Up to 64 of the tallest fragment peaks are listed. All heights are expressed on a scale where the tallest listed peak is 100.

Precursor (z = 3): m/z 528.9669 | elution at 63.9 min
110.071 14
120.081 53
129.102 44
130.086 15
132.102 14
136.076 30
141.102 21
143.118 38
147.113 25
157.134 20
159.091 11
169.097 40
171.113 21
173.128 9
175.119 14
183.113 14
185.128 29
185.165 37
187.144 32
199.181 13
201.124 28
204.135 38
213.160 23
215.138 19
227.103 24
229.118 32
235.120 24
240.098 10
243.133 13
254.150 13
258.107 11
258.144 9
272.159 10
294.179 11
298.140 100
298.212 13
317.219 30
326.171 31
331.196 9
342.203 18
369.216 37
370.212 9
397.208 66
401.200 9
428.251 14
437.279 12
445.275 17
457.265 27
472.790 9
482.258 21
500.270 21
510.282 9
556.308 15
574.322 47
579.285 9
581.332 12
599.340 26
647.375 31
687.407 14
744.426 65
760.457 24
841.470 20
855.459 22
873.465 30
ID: IVEVTGIEGLEQLGK
Estimated probability: 99%
Monoisotopic mass: 1583.8770 Da
Precursor error: +1.2 ppm
Share of listed intensity explained: 36%
Bonds covered: 11 of 14
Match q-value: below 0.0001
Observed mass: 1583.879 Da
Labelled peaks: 744.426: y7, 574.322: y5, 129.102: y1-H2O, 204.135: y2, 185.165: a2, 317.219: y3, 873.465: y8, 599.340: b6, 147.113: y1, 213.160: b2, 855.459: y8-H2O, 841.470: b8, 342.203: b3, 445.275: y4, 130.086: y1-NH3, 556.308: y5-H2O, 687.407: y6, 428.251: y4-NH3, 254.150: int TGI-H2O, 581.332: b6-H2O, 272.159: int TGI, 258.144: int VTG, 401.200: int TGIE

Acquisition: The biological source of the sample is Maribacter sp. MAR_2009_72. Conditions of this sample: strain: MAR_2009_72 (DSM 29384); material: cells; medium: HaHa_100V with 0.3 g/L casamino acids; treatment: galactose; dose: 2 g/L; time: harvest at OD600 0.25. Digested with trypsin. Mass spectrometer Q Exactive HF, fragmentation HCD.